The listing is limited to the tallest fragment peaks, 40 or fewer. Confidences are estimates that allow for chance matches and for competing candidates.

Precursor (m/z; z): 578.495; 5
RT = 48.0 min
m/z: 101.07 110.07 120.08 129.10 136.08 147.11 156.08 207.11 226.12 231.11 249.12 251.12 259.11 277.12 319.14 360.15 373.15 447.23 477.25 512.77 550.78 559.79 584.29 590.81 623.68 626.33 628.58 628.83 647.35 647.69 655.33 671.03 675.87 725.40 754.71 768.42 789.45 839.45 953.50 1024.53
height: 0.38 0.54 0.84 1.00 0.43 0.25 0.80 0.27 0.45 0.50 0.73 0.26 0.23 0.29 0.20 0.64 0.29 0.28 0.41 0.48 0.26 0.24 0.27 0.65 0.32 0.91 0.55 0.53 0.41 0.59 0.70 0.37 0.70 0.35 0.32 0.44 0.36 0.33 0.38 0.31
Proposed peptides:
1. EFTPQM(ox)QAAYQKVVAGVANALAHKYH (prob. 0.99)
Elemental formula: C130H198N36O37S | Calculated mass: 2887.4439 Da | Matched intensity: 77% | Bond coverage: 18 of 25 | Organism: Homo sapiens | Order not fixed by the main ion series: E1-F2, T3-Q7, Y10-Q11, G16-V17
Ion assignments:
y(12)²⁺	626.33
Imm-F	120.08
y(1)	156.08
a(2)	249.12
y(13)²⁺	675.87
y(5)	655.33
y(11)²⁺	590.81
b(3)-H2O	360.15
y(18)³⁺ 13C	647.69
Imm-H	110.07
y(9)²⁺	512.77
int. PQ	226.12
y(6)	768.42
Imm-Y	136.08
y(18)³⁺	647.35
y(8)²⁺	477.25
Imm-Q	101.07
y(8)	953.50
y(19)³⁺	671.03
y(15)²⁺	789.45
y(14)²⁺	725.40
y(7)	839.45
y(17)³⁺	623.68
y(9)	1024.53
b(2)	277.12
int. PQM(ox)	373.15
y(3)	447.23
y(4)	584.29
b(2)-H2O	259.11
y(2)	319.14

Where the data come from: Sample species: Homo sapiens. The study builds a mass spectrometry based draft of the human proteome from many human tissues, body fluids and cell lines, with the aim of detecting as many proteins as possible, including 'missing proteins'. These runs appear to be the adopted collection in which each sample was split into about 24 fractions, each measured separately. Ion dissociation was performed by HCD.